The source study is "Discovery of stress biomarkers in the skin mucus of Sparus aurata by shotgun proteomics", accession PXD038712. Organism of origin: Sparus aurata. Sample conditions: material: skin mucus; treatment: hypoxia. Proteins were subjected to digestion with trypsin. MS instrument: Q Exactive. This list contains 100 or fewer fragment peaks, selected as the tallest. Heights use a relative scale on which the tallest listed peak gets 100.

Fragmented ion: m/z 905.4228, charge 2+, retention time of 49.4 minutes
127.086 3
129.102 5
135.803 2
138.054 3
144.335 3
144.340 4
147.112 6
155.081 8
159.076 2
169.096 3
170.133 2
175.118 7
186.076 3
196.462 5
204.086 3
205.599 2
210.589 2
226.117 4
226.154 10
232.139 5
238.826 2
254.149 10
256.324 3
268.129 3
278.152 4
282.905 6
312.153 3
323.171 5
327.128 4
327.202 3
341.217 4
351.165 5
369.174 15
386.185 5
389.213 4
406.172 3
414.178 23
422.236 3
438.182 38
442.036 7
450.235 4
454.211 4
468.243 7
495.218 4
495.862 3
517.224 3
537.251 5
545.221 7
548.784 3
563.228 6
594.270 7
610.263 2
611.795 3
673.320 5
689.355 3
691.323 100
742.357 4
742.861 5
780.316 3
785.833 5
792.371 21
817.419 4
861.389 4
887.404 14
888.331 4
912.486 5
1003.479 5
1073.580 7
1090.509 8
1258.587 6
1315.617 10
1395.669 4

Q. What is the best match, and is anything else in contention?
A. [Gln->pyro-Glu]-QAGSPAGPASADQTQEVGR
Certainty: 99%

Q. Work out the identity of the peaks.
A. {"175.118": "y1", "232.139": "y2", "689.355": "y6", "817.419": "y7", "1003.479": "y9", "1090.509": "y10", "1258.587": "y12", "1315.617": "y13", "742.357": "y15^2", "327.128": "b4", "495.218": "b6", "406.172": "b5-18", "155.081": "a2", "742.861": "y15^2+i"}

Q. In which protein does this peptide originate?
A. Serine/threonine-protein kinase MRCK alpha (CDC42BPA, A0A671WHU1), residues 674 to 692.

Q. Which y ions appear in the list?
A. y1, y2, y6, y7, y9, y10, y12, y13 and y15.

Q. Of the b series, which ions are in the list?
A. b4 and b6.